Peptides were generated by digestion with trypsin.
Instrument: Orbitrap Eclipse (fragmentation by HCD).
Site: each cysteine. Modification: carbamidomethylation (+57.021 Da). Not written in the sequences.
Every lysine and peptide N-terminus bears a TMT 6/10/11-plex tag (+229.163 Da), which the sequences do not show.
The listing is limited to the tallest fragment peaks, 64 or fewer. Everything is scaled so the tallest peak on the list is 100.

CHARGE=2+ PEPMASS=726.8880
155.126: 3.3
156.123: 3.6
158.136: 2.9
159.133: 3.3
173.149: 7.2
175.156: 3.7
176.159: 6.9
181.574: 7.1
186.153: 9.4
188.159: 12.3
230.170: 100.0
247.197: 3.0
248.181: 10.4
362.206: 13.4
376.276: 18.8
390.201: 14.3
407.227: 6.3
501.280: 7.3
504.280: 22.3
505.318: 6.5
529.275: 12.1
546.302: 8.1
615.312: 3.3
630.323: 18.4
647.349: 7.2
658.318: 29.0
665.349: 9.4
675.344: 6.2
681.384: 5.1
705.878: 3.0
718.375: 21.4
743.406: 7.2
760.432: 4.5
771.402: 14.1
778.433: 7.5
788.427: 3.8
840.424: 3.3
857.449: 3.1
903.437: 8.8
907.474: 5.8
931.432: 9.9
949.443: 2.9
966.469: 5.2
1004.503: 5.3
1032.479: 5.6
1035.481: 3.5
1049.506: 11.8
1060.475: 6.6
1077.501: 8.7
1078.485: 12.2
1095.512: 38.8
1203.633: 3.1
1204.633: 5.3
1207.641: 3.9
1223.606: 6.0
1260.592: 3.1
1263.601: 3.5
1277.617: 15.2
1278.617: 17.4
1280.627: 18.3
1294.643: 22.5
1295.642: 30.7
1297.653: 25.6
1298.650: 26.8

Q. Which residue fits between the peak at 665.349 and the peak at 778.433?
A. A difference of 113.084 is observed; it matches leucine or isoleucine (L/I), residue mass 113.084.

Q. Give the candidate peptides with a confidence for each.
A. {"CRELCEK": "99%"}

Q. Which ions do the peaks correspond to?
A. 230.170 -> intact tag; 362.206 -> a1; 376.276 -> y1; 390.201 -> b1; 505.318 -> y2; 529.275 -> b2-NH3; 546.302 -> b2; 647.349 -> a3; 658.318 -> b3-NH3; 665.349 -> y3; 675.344 -> b3; 718.375 -> p-NH3++; 760.432 -> a4; 771.402 -> b4-NH3; 778.433 -> y4; 788.427 -> b4; 907.474 -> y5; 931.432 -> b5-NH3; 1049.506 -> a6; 1060.475 -> b6-NH3; 1077.501 -> b6